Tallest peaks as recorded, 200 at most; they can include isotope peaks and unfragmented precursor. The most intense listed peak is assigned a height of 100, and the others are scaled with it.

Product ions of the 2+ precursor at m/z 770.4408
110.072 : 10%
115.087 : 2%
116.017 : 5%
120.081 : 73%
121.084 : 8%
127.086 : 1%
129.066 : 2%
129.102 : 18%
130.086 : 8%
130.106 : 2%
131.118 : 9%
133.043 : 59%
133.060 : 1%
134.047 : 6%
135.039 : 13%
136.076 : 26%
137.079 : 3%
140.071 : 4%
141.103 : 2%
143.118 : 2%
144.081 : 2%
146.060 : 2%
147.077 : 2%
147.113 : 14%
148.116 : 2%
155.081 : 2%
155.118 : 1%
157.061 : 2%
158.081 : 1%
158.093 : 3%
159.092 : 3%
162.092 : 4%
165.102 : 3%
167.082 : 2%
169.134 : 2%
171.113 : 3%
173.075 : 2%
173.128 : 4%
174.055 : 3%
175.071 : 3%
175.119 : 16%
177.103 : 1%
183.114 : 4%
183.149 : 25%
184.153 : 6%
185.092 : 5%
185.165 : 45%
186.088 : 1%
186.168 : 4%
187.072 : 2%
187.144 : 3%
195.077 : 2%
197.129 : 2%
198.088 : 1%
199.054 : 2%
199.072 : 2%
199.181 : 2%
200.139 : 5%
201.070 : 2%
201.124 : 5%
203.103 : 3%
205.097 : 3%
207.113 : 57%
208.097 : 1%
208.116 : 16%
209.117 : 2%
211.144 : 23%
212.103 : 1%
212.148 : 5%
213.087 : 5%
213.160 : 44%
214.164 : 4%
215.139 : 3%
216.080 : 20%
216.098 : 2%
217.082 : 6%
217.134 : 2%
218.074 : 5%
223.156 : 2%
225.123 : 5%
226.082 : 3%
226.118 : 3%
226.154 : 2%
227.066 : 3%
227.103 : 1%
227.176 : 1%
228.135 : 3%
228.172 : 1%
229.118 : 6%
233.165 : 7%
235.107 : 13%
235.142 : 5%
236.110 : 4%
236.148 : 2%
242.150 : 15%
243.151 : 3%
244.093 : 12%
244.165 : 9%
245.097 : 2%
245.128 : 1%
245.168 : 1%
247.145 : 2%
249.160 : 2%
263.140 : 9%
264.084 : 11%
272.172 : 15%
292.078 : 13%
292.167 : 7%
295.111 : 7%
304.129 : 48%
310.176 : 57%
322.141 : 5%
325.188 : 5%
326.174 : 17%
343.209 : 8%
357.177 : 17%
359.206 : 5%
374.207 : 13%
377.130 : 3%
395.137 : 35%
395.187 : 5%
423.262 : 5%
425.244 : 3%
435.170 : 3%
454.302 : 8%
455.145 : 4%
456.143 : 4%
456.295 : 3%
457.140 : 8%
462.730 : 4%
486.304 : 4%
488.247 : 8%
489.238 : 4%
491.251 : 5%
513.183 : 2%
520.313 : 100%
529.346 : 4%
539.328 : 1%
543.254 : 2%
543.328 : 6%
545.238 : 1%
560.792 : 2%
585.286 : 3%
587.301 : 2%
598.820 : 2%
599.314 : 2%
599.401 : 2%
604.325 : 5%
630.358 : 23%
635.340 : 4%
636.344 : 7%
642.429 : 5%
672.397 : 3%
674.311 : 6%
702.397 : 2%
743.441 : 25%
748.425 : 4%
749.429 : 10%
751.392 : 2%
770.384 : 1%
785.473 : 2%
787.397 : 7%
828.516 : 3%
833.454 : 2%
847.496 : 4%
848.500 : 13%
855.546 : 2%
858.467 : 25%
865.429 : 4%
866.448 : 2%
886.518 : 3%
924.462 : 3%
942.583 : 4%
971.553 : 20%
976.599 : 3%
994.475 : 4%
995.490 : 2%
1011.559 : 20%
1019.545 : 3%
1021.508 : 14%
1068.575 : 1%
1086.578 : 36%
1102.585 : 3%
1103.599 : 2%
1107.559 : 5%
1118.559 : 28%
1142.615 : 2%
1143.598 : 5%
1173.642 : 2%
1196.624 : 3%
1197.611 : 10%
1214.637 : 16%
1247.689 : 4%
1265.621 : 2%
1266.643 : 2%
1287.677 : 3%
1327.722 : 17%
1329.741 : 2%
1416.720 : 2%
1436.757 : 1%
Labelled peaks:
- y1-NH3, 158.09
- y1, 175.12
- a2, 185.17
- a2 iso1, 186.17
- b2, 213.16
- b2 iso1, 214.16
- y2, 272.17
- y3, 343.21
- int LQD, 357.18
- b4, 454.30
- y4, 456.30
- y5, 543.33
- y11-H2O++, 598.82
- y11-NH3++, 599.31
- y6, 630.36
- y7, 743.44
- y8, 858.47
- y9, 971.55
- y10-H2O, 1068.58
- y10, 1086.58
- y11-H2O, 1196.62
- y11-NH3, 1197.61
- y11, 1214.64
- y12, 1327.72
Suggested sequence: IVLQDLDISSLAPR
Certainty: secure
Modified residues: none; Elemental formula: C68H118N18O22; Theoretical neutral mass: 1538.8668 Da; Mass error: +0.2 ppm; Explained intensity: 22%

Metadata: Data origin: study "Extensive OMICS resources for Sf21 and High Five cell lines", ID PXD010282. Species in the dataset: Spodoptera frugiperda and Trichoplusia ni. The sample: strain: Sf21; material: cells; extract: tryptic peptides, high pH reversed-phase prefractionated; method: MaxQuant Andromeda peak list, HCD FTMS. The protein sample was treated with trypsin for digestion. The software merged each recognised isotope cluster into one peak at charge 1.